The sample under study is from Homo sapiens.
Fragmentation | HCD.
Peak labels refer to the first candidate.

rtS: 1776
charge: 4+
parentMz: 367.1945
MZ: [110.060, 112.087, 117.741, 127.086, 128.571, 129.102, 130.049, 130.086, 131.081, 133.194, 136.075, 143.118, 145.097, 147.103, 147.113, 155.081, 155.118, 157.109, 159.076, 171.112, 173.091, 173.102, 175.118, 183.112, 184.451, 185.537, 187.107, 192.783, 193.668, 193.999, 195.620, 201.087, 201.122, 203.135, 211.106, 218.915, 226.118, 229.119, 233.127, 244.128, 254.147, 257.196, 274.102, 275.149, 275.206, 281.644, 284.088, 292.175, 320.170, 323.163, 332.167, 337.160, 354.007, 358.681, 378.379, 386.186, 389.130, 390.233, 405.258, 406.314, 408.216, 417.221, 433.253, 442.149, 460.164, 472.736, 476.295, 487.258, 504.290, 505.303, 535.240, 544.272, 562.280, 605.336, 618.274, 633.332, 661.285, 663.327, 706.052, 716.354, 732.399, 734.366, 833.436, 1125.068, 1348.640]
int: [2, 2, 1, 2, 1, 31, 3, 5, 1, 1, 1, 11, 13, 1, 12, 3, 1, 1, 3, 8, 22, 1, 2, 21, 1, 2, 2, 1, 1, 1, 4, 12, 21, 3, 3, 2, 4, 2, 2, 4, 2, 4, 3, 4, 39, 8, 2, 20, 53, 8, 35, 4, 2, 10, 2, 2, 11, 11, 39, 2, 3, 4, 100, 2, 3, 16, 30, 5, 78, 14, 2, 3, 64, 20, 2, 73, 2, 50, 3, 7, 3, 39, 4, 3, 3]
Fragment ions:
- 112.087: imm R-NH3
- 129.102: y1-H2O
- 130.086: y1-NH3
- 131.081: TG-CO internal
- 136.075: imm Y
- 143.118: VA-CO internal
- 145.097: AT-CO internal
- 147.113: y1
- 155.081: AT-H2O internal
- 159.076: TG internal
- 171.112: VA internal
- 173.091: AT internal
- 187.107: y3-NH3^2+
- 195.620: y3^2+
- 201.087: AE internal
- 201.122: EV-CO internal
- 211.106: EV-H2O internal
- 229.119: EV internal
- 244.128: y4-H2O^2+
- 257.196: y2-H2O
- 274.102: TGD internal
- 275.206: y2
- 281.644: y5^2+
- 292.175: a2
- 320.170: b2
- 323.163: y6-H2O^2+
- 332.167: y6^2+
- 358.681: y7-H2O^2+
- 389.130: TGDD internal
- 390.233: y3
- 405.258: a3
- 408.216: y8-H2O^2+
- 417.221: y8^2+
- 433.253: b3
- 472.736: y9-H2O^2+
- 476.295: a4
- 504.290: b4
- 544.272: y5-H2O
- 562.280: y5
- 605.336: a5
- 633.332: b5
- 663.327: y6
- 716.354: y7-H2O
- 732.399: b6
- 734.366: y7
- 833.436: y8
Peptide: RYLAEVATGDDKK (almost certain)
Modified residues: none
Molecular formula: C63H104N18O22
Matched intensity: 88%
Taxon: Homo sapiens